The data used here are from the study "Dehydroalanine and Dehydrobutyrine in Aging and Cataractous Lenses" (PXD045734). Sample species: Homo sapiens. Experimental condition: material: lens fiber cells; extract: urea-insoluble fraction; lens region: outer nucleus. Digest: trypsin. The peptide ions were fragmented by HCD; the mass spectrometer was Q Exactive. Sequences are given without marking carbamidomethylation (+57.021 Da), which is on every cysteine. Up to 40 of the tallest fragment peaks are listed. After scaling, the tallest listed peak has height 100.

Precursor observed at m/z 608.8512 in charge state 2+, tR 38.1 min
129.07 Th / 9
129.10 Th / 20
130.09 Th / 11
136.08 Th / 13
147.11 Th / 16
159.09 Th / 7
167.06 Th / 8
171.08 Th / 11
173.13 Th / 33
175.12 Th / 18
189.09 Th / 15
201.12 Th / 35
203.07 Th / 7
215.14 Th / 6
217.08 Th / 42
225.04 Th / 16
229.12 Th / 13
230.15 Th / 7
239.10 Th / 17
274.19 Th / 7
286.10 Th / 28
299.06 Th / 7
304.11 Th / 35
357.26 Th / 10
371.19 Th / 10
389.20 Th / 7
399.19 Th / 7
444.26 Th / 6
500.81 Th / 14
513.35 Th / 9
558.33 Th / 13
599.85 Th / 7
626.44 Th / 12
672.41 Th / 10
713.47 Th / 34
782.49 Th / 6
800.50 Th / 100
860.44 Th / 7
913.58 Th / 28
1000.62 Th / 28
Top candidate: TDSLSSLRPIK, near certain, 99%
Modified residues: none
Calculated mass: 1215.6823 Da
Precursor mass error: +4.6 ppm
Share of listed intensity explained: 73%
Backbone bonds with an ion: 8 of 10
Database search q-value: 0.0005
Source protein: Beta-crystallin B2 (CRYBB2, P43320)
Protein positions: 91-101
Organism: Homo sapiens
Precursor neutral mass: 1215.688 Da
Residues the ladder does not order: R8-I10
Assigned peaks: 129.10 = y1-H2O; 130.09 = y1-NH3; 147.11 = y1; 173.13 = internal-SL-CO; 189.09 = a2; 201.12 = internal-SL; 203.07 = internal-DS; 217.08 = b2; 286.10 = b3-H2O; 304.11 = b3; 399.19 = b4-H2O; 444.26 = internal-SSLR; 500.81 = y9 2+; 513.35 = y4; 558.33 = y10 2+; 599.85 = prec-H2O 2+; 626.44 = y5; 713.47 = y6; 782.49 = y7-H2O; 800.50 = y7; 913.58 = y8; 1000.62 = y9